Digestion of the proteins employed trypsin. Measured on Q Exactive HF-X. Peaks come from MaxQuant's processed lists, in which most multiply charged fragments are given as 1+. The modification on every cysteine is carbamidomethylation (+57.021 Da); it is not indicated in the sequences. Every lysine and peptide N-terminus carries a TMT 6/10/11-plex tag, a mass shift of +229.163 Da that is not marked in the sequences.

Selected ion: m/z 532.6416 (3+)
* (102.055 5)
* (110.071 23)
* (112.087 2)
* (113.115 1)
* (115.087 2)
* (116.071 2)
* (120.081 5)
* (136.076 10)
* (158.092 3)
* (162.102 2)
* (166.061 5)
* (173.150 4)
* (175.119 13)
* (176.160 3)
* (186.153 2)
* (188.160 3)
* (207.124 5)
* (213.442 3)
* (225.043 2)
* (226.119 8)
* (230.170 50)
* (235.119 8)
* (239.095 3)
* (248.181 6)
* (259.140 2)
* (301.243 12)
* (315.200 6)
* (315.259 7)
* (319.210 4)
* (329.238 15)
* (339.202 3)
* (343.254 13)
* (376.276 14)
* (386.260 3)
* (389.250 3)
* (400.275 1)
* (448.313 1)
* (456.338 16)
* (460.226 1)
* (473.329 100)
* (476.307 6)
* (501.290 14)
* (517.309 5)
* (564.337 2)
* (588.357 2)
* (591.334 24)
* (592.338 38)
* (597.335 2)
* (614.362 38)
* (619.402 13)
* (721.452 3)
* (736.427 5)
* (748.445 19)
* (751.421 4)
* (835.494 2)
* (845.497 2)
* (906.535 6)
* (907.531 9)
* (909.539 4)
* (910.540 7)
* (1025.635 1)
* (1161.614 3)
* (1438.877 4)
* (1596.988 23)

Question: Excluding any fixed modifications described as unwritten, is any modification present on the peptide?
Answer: No, there is none to report.

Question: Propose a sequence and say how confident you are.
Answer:
#1 IIYEPHPQLTR - 99%

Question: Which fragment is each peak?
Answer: immonium E 102.055, immonium H 110.071, immonium R-NH3 112.087, immonium Y 136.076, y1-NH3 158.092, y1 175.119, tag ion 230.170, y2-NH3 259.140, a1 315.259, internal-PQL 339.202, b1 343.254, y3 389.250, b2 456.338, y4 517.309, y5-NH3 597.335, y5 614.362, b3 619.402, b4 748.445, y6 751.421, b5 845.497

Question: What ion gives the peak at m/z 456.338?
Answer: It is b2 at m/z 456.338: the first 2 residues (II), charge 1+.

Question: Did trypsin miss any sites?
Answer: No missed cleavages.

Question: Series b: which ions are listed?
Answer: b1, b2, b3, b4 and b5.

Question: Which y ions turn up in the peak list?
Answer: y1, y3, y4, y5 and y6.